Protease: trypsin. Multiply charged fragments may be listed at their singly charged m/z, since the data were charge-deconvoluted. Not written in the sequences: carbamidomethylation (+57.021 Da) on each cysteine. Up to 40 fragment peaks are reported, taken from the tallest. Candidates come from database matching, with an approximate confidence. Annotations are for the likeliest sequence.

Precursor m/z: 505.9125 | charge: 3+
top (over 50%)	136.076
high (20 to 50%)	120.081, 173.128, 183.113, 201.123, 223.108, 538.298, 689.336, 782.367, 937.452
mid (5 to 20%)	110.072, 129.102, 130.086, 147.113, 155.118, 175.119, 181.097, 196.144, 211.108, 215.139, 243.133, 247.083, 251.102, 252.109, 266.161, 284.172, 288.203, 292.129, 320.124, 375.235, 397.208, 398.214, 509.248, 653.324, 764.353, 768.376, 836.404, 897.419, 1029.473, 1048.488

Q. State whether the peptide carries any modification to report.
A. The answer is no.

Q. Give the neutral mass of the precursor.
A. Applying (m/z − 1.00728) × 3 yields 1514.716 Da.

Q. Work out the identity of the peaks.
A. y1 at 147.113, y2 at 284.172, y3 at 398.214, y5 at 689.336, y6 at 836.404, y7 at 937.452, b2 at 201.123, y1-H2O at 129.102, y1-NH3 at 130.086, y2-H2O at 266.161, y4-NH3 at 509.248, y8-NH3 at 1048.488, b2-H2O at 183.113, a2 at 173.128, SY-CO internal at 223.108, SY internal at 251.102, NH internal at 252.109, YQ internal at 292.129, imm. H at 110.072, imm. F at 120.081, imm. Y at 136.076

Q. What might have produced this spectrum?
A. LSSYQTFYQNHK
Confidence: 99%

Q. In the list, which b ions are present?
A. b2.